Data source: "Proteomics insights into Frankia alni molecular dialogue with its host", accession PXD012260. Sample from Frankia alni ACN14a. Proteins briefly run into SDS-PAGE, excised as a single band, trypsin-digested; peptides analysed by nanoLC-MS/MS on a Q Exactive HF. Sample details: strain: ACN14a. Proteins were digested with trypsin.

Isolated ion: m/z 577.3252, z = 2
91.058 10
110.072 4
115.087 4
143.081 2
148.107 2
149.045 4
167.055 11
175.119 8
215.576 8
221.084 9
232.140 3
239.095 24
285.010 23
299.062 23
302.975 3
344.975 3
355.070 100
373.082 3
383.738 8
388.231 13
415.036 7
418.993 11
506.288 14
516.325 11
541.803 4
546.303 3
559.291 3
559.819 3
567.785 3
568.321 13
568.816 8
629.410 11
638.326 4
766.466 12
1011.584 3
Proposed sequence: AASGTHLKGVGR (confident)
Modifications: none
Molecular formula: C48H84N18O15
Precursor error: -0.4 ppm
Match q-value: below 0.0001
Protein match: MarR-family transcriptional regulator (FRAAL6084, Q0RCW6)
Protein positions: 124-135
Taxon: Frankia alni
Observed mass: 1152.636 Da
Order taken from the database: S3-T5, G9-V10
Matched peaks:
110.07: Imm-H
115.09: a(2)
143.08: b(2)
175.12: y(1)
232.14: y(2)
383.74: y(7)++
388.23: y(4)
506.29: y(10)++
516.33: y(5)
541.80: y(11)++
568.32: precursor-H2O++
568.82: precursor-NH3++
629.41: y(6)
638.33: b(7)
766.47: y(7)